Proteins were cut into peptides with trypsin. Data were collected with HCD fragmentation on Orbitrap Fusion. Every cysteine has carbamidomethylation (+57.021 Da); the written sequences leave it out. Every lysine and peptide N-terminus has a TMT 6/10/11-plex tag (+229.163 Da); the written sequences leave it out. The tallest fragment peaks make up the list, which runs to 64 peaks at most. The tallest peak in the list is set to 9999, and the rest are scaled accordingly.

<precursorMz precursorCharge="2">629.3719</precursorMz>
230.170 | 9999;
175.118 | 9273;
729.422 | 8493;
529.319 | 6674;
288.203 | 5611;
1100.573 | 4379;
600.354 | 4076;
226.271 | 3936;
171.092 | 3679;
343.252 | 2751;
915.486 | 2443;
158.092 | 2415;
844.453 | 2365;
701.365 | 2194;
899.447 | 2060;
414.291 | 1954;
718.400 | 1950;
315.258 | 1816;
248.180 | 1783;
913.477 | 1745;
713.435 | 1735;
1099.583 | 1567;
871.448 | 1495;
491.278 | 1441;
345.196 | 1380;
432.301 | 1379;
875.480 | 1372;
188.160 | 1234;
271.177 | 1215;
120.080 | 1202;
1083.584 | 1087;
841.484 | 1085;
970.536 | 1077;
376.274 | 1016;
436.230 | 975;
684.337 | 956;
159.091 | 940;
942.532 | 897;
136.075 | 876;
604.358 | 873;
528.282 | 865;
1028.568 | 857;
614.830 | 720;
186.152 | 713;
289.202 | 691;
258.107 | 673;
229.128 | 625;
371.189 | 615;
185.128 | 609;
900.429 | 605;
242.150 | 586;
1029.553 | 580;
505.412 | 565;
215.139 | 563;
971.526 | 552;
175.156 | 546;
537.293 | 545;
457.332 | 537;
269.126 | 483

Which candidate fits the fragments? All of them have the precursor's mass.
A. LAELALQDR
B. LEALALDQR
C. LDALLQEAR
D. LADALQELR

D. Ion matches (b and y): 5 for A, 3 for B, 5 for C and 11 for D.

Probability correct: 0.99
What each peak is:
m/z 158.092: y1-NH3
m/z 175.118: y1
m/z 185.128: internal-AL
m/z 230.170: cleaved tag
m/z 242.150: internal-LQ
m/z 258.107: internal-QE
m/z 271.177: y2-NH3
m/z 288.203: y2
m/z 315.258: a1
m/z 343.252: b1
m/z 371.189: internal-LQE
m/z 414.291: b2
m/z 528.282: y4-NH3
m/z 529.319: b3
m/z 600.354: b4
m/z 713.435: b5
m/z 729.422: y6
m/z 844.453: y7
m/z 915.486: y8
m/z 970.536: b7